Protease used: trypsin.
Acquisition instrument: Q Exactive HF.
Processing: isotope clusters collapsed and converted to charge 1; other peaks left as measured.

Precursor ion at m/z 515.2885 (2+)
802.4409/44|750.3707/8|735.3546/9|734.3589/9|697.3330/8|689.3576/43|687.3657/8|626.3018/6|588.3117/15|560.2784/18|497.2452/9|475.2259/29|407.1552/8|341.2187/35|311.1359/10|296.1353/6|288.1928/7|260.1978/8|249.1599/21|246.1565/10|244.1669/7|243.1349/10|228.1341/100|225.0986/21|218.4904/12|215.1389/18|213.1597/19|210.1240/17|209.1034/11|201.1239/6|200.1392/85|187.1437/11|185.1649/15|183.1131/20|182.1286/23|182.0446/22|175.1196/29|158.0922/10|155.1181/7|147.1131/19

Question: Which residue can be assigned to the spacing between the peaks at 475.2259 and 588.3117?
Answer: A residue mass of 113.0841, that of leucine or isoleucine (L/I), matches the observed gap of 113.0858.

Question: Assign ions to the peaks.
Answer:
- y1-NH3, 158.0922
- y1, 175.1196
- int(VI-CO), 185.1649
- int(IT-CO), 187.1437
- a2, 200.1392
- b2-H2O, 210.1240
- int(VI), 213.1597
- int(IT), 215.1389
- b2, 228.1341
- b3, 341.2187
- y4, 475.2259
- y5, 588.3117
- y6, 689.3576
- y7, 802.4409

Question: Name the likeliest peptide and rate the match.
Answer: QVITIGNER - firm

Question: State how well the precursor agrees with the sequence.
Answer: The theoretical value, m/z 515.2880, yields a relative error of +1.0 ppm.